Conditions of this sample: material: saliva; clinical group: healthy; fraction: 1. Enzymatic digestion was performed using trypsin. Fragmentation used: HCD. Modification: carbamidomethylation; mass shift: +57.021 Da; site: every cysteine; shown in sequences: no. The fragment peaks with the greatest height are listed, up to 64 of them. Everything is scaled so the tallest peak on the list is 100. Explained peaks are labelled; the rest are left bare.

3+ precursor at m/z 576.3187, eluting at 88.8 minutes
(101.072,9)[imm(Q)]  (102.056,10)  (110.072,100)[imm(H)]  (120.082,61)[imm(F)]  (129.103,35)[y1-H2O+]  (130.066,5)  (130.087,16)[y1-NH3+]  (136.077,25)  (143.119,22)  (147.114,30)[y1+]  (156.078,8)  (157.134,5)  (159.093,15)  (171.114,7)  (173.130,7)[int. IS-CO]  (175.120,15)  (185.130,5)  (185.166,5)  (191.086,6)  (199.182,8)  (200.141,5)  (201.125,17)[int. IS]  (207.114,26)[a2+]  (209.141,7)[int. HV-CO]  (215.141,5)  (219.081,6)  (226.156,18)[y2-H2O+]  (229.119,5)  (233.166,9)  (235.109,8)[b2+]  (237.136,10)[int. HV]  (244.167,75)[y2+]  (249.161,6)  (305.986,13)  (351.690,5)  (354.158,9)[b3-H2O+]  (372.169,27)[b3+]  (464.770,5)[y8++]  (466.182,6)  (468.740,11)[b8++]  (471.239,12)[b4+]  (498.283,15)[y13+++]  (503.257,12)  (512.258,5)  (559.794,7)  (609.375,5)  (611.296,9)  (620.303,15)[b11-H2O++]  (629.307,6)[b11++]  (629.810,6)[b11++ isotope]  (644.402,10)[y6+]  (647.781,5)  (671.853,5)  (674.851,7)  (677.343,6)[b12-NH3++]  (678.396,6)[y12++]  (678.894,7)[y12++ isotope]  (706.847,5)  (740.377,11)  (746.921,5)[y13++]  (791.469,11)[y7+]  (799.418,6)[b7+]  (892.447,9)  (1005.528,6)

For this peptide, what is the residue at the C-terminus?
K (lysine).

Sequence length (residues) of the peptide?
15 amino acid residues.

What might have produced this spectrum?
SFHVISQHFSSLLPK 99%